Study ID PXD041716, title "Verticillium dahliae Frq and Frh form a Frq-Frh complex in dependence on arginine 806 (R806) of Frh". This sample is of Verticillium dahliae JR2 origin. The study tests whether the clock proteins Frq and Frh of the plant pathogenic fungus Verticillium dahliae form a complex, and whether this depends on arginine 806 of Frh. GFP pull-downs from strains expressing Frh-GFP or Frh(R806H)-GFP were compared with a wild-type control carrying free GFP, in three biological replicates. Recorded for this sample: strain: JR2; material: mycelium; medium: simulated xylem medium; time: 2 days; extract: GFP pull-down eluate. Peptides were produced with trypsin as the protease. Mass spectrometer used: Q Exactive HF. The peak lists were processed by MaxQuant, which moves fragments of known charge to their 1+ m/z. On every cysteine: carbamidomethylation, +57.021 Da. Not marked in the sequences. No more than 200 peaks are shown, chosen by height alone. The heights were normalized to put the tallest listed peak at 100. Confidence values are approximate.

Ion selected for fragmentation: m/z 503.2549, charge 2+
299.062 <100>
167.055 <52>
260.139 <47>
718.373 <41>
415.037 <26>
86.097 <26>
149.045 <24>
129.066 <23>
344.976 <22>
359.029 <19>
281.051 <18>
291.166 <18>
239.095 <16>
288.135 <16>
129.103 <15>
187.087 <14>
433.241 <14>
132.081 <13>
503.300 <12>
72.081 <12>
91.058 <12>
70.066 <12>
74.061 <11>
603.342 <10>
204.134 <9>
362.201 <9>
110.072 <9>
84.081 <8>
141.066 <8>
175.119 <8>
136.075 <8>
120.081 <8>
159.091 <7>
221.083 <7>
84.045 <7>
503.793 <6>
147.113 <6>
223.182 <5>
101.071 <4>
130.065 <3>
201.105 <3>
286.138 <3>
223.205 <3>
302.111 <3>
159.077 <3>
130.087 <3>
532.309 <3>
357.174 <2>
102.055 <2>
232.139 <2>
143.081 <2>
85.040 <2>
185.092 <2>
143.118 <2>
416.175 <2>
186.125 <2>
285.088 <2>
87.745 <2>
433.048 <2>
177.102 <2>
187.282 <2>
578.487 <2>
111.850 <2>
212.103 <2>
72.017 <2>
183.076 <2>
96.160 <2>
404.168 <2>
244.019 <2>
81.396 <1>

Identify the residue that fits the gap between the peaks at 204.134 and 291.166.
Observed difference: 87.032. Matching residue: serine (S). Residue mass: 87.032.

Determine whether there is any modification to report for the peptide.
Modifications to report: none.

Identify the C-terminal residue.
K, lysine.

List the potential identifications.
{"TWDAVAASGK": 0.99}

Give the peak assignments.
72.081 imm(V) | 74.061 a1 | 84.081 imm(K-17) | 129.103 y1-18 | 130.087 y1-17 | 147.113 y1 | 159.091 imm(W) | 186.125 y2-18 | 204.134 y2 | 260.139 a2 | 286.138 int DAV | 288.135 b2 | 291.166 y3 | 357.174 int DAVA | 362.201 y4 | 433.241 y5 | 532.309 y6 | 603.342 y7 | 718.373 y8

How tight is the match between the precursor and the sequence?
Calculated m/z: 503.2536; error: +2.5 ppm.

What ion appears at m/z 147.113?
It is y1 at m/z 147.113: the last residue (K), charge 1+.